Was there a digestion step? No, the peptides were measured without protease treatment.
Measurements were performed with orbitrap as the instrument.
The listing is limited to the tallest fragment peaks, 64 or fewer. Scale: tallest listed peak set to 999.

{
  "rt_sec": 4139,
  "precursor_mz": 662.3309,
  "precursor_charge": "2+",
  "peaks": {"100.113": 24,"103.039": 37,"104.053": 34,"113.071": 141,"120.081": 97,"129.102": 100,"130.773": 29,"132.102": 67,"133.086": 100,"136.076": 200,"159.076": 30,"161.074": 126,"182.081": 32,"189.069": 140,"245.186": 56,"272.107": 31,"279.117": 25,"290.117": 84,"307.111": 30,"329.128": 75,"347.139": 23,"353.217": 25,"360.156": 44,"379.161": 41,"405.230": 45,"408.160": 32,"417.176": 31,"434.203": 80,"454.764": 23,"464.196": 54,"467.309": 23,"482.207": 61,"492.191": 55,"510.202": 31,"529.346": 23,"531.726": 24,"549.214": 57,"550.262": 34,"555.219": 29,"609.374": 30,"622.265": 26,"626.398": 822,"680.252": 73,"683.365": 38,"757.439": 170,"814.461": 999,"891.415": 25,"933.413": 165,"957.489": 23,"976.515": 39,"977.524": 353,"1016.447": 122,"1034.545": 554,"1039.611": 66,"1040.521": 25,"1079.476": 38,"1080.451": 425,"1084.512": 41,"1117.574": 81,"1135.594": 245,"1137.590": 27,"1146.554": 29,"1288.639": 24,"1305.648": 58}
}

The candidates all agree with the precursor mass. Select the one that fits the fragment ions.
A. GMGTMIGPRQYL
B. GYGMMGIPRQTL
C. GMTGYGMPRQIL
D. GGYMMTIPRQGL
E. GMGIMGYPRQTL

C - GMTGYGMPRQIL.

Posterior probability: 0.99
Annotated peaks: 104.053 is immonium M | 132.102 is y1 | 136.076 is immonium Y | 159.076 is int TG | 161.074 is a2 | 189.069 is b2 | 245.186 is y2 | 272.107 is b3-H2O | 290.117 is b3 | 329.128 is b4-H2O | 347.139 is b4 | 379.161 is int TGYG | 482.207 is a5 | 492.191 is b5-H2O | 510.202 is b5 | 529.346 is y4 | 531.726 is b10-NH3++ | 549.214 is b6-H2O | 609.374 is y5-NH3 | 626.398 is y5 | 680.252 is b7-H2O | 757.439 is y6 | 814.461 is y7 | 933.413 is b9-H2O | 977.524 is y8 | 1034.545 is y9 | 1079.476 is b10 | 1117.574 is y10-H2O | 1135.594 is y10